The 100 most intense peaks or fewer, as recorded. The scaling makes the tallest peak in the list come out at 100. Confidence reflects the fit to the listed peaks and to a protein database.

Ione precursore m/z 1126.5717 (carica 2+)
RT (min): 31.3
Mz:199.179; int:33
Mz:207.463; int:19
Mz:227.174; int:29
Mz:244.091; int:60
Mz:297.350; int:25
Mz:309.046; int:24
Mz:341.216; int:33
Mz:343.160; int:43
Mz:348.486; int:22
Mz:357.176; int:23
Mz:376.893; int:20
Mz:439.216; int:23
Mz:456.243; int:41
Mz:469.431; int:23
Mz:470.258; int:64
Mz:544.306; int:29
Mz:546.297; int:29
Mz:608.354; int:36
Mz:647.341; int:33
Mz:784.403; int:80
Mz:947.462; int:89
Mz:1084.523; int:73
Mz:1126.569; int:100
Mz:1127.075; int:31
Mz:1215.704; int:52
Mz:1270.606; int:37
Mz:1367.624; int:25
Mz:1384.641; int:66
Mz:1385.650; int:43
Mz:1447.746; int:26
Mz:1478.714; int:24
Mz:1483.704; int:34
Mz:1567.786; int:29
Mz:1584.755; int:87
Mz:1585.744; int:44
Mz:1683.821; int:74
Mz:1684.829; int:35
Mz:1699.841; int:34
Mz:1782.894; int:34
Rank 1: IINEVVTVNWHYHTSGLNR, very high, 99%
Theoretical neutral mass: 2251.1498 Da; Bond coverage: 13 of 18; Protein: Response regulator receiver protein (Fjoh_2317, A5FHH6); Residues: 123-141; Organism: Flavobacterium johnsoniae; Observed mass: 2251.129 Da
Fragment assignments: 1126.569 -> p^2+ | 947.462 -> y8 | 1584.755 -> y13 | 784.403 -> y7 | 1683.821 -> y14 | 1084.523 -> y9 | 1384.641 -> y11 | 470.258 -> b4 | 244.091 -> int. NE | 1385.650 -> y11 isotope | 343.160 -> int. NEV | 456.243 -> int. INEV | 1270.606 -> y10 | 1684.829 -> y14 isotope | 1782.894 -> y15 | 1483.704 -> y12 | 647.341 -> y6 | 199.179 -> a2 | 341.216 -> b3 | 1127.075 -> p^2+ isotope | 227.174 -> b2 | 546.297 -> y5 | 1367.624 -> y11-NH3 | 357.176 -> int. INE

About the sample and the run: The biological material was derived from Flavobacterium johnsoniae UW101. Recorded for this sample: strain: UW101; material: soluble fraction; extract: SDS-PAGE gel bands, trypsin digest. Proteolysis: trypsin. Acquisition instrument: Orbitrap Fusion Lumos.